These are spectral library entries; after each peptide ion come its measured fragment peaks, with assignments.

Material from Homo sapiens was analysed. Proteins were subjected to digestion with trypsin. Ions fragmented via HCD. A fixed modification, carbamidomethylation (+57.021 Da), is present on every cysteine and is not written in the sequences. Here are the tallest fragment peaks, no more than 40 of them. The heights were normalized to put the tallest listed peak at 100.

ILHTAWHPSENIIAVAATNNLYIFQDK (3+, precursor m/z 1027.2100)
129.103 (6) "y(1)-H2O+", 262.140 (8) "y(2)+", 364.234 (8) "b(3)+", 390.198 (9) "y(3)+", 525.268 (7), 537.268 (45) "y(4)+", 579.282 (7), 626.815 (6), 635.822 (73), 650.350 (24) "y(5)+",
651.367 (15), 678.367 (37), 692.365 (93), 727.882 (14), 748.904 (32) "y(13)++", 749.408 (34) "y(13)++ iso1", 784.423 (66) "y(14)++", 784.927 (100) "y(14)++ iso1", 813.417 (17) "y(6)+", 840.967 (25) "y(15)++",
841.469 (37) "y(15)++ iso1", 859.462 (8) "b(7)+", 876.493 (31), 1040.538 (14) "y(8)+", 1077.072 (6), 1133.114 (7), 1133.575 (7), 1154.592 (16) "y(9)+", 1156.572 (7), 1255.646 (33) "y(10)+",
1326.687 (31) "y(11)+", 1328.641 (8), 1397.703 (28) "y(12)+", 1398.696 (33) "y(12)+ iso1", 1510.781 (7), 1568.833 (7), 1581.854 (8), 1582.833 (6), 1681.899 (7), 3055.897 (6)
Posterior probability: 99%

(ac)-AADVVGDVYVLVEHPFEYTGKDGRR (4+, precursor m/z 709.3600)
102.055 (14) "immonium E", 110.072 (24) "immonium H", 114.055 (20) "b(1)+", 120.081 (66) "immonium F", 129.103 (64), 133.086 (15), 136.076 (52) "immonium Y", 159.077 (15) "int TG", 171.149 (11), 175.119 (35) "y(1)+",
178.053 (100), 185.092 (31) "b(2)+", 187.072 (35) "int AD", 187.108 (26) "int DV-CO", 201.123 (12), 210.025 (33), 215.103 (14) "int DV", 235.144 (14) "int VY-CO", 263.139 (17) "int VY", 272.124 (78) "a(3)+",
300.120 (76) "b(3)+", 343.197 (13), 371.191 (22) "a(4)+", 388.240 (13) "y(3)+", 399.188 (29) "b(4)+", 435.188 (10) "int GDVY", 534.255 (13), 663.334 (22) "y(11)++", 731.861 (23) "y(12)++", 787.875 (11) "y(13)-NH3++",
796.381 (11) "y(13)++", 845.919 (28) "y(14)++", 893.455 (13) "y(15)-H2O++", 902.461 (37) "y(15)++", 951.998 (22) "y(16)++", 952.497 (30) "y(8)+", 1025.013 (13) "y(17)-NH3++", 1033.524 (26) "y(17)++", 1083.554 (9), 1169.569 (14)
Posterior probability: 99%